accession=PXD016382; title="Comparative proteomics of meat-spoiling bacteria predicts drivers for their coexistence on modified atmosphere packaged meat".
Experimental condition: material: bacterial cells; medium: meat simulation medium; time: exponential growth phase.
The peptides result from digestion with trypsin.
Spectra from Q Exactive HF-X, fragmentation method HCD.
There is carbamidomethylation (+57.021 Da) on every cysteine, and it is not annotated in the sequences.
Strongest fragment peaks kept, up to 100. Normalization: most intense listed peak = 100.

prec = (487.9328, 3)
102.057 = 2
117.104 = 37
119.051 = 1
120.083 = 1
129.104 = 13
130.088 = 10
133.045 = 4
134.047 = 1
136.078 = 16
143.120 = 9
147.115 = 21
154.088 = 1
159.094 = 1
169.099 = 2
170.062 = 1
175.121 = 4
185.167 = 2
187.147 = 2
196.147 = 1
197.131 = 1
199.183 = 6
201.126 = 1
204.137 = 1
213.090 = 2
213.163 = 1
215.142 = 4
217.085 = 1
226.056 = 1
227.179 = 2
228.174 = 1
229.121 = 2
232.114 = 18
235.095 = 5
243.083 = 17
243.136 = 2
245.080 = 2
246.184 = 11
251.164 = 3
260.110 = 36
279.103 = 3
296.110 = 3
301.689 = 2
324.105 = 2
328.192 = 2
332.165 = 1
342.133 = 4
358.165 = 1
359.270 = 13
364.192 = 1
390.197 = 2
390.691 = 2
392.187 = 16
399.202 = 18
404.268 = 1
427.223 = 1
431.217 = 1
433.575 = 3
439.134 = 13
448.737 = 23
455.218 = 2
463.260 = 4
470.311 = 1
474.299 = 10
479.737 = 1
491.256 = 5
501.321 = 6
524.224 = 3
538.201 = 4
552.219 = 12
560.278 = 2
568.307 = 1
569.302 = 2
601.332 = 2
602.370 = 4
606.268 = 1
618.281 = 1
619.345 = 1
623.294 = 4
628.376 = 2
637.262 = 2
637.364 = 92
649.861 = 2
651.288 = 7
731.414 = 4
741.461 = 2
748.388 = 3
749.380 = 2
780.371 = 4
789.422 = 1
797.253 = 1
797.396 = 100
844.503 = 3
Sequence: YPDEILETPTKR
Est. probability: 0.90
Other possibilities: none
PTMs: none
Elemental formula: C65H104N16O22
Cleavages seen: 8 of 11
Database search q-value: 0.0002
Protein match: Peptide deformylase (def, A0AAW8RDC9)
Position in protein: 9-20
Taxon: Carnobacterium divergens
Residues the ladder does not order: D3-I5, T10-K11
Fragment matches: 102.057: immonium E, 136.078: immonium Y, 175.121: y1, 251.164: y4++, 301.689: y5++, 404.268: y3, 433.575: y11+++, 501.321: y4, 601.332: y10++, 602.370: y5, 618.281: b5, 649.861: y11++, 731.414: y6, 844.503: y7